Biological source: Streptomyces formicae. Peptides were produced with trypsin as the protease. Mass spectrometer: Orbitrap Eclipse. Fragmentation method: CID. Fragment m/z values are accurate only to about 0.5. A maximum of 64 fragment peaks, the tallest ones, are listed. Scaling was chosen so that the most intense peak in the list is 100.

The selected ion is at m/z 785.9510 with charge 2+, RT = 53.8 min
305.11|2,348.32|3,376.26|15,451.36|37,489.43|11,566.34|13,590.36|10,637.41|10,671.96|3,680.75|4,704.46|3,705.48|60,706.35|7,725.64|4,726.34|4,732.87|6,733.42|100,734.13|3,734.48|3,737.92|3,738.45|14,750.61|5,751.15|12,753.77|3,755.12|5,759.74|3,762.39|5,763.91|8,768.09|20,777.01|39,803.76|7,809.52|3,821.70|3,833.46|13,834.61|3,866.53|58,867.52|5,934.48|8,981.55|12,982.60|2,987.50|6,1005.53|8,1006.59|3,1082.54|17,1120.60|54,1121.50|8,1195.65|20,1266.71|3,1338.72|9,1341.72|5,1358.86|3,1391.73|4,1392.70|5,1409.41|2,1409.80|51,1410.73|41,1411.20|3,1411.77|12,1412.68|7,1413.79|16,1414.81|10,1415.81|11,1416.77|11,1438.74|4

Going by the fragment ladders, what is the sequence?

Precursor m/z = 785.9510, charge = 2+, neutral mass = 1569.887 Da.

y series, read from the C-terminus, beginning at water plus a proton (19.018):
y1 451.36: +432.34 = K(+304.21)
y2 566.34: +114.98 = D
y3 637.41: +71.07 = A
y4 738.45: +101.04 = T
y5 809.52: +71.07 = A
y6 866.53: +57.01 = G
y7 981.55: +115.02 = D
y8 1082.54: +100.99 = T
y9 1195.65: +113.11 = L/I
From the final y ion to the full peptide (MH+): 375.24 = A with the terminal +304.21

b ladder as read from the N-terminus, with a proton (1.007) as the base:
b1 376.26: +375.25 = A with the terminal +304.21
b2 489.43: +113.17 = L/I
b3 590.36: +100.93 = T
b4 705.48: +115.12 = D
b5 762.39: +56.91 = G
b6 833.46: +71.07 = A
b7 934.48: +101.02 = T
b8 1005.53: +71.05 = A
b9 1120.60: +115.07 = D
Remaining mass between the last b ion and MH+ - H2O: 432.28 = K(+304.21)

The matching sequence is [+304.2071]-ALTDGATADK[+304.2071], which has a calculated mass of 1569.886 Da. The steps do not tell L from I, so the letters chosen there are not shown by the ladders.

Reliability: secure, 99%
Ion assignments: a1 at 348.32 | b1 at 376.26 | y1 at 451.36 | b2 at 489.43 | y2 at 566.34 | b3 at 590.36 | y3 at 637.41 | b4 at 705.48 | b4 iso1 at 706.35 | y4 at 738.45 | b5 at 762.39 | precursor-H2O(2+) at 777.01 | y5 at 809.52 | b6 at 833.46 | b6 iso1 at 834.61 | y6 at 866.53 | y6 iso1 at 867.52 | b7 at 934.48 | y7 at 981.55 | y7 iso1 at 982.60 | b8-H2O at 987.50 | b8 at 1005.53 | b8 iso1 at 1006.59 | y8 at 1082.54 | b9 at 1120.60 | b9 iso1 at 1121.50 | y9 at 1195.65